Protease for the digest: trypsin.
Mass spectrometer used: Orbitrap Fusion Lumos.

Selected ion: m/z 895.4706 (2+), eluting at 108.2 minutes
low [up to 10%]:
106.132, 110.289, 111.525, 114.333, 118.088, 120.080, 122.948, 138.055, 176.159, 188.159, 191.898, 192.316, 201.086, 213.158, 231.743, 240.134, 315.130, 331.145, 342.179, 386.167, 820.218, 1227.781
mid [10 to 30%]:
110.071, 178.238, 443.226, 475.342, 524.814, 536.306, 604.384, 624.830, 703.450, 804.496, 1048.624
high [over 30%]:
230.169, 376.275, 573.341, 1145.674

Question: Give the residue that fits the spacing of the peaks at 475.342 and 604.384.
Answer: The separation is 129.042, consistent with glutamate (E) at residue mass 129.043.

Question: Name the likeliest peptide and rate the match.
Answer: AENAC(+57.02)VPPFTVEVK(+229.16)
Confidence: 99%
Not ruled out: nothing close

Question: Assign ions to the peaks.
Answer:
immonium F 120.080
b2 201.086
intact tag 230.169
b3 315.130
internal-AC(+57.02)V 331.145
internal-PPF 342.179
y1 376.275
b4 386.167
internal-PPFT 443.226
y2 475.342
y7^2 524.814
y8^2 573.341
y3 604.384
y4 703.450
y5 804.496
y7 1048.624
y8 1145.674

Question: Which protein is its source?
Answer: Glycine amidinotransferase (GATM, A0ABI8A4C5), residues 115 to 128.

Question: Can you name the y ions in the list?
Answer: y1, y2, y3, y4, y5, y7 and y8.

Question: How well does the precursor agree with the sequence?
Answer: -0.9 ppm, based on a calculated m/z of 895.4714.